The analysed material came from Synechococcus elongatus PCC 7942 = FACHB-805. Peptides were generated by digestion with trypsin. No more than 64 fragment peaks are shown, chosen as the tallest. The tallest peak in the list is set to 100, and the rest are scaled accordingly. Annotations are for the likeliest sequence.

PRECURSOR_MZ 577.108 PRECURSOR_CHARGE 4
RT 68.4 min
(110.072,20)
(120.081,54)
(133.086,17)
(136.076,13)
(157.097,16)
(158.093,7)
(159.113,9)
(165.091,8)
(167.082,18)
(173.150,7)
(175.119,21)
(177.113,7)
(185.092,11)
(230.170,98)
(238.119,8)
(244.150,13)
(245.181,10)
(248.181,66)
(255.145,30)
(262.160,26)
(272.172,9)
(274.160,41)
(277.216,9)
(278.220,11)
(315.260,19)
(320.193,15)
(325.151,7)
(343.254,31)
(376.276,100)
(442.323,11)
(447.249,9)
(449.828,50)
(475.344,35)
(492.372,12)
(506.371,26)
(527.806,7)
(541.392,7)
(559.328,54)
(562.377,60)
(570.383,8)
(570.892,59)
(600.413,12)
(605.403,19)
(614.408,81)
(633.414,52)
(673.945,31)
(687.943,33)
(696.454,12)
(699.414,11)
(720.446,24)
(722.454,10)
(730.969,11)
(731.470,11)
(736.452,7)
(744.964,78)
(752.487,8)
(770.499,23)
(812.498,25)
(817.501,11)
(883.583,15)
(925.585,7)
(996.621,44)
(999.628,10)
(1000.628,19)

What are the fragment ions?
120.081: immonium F, 157.097: int. PS-CO, 167.082: int. PS-H2O, 185.092: int. PS, 230.170: tag ion, 315.260: a1, 343.254: b1, 376.276: y1, 442.323: b2, 449.828: b4++, 475.344: y2, 506.371: b5++, 541.392: b3, 562.377: y3, 570.892: b6++, 605.403: b7-H2O++, 614.408: b7++, 633.414: y4, 687.943: b8++, 720.446: y5, 736.452: b9-NH3++, 744.964: b9++, 817.501: y6

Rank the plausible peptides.
[TMT6plex]-IVVK[TMT6plex]LESFNPSASVK[TMT6plex] - firm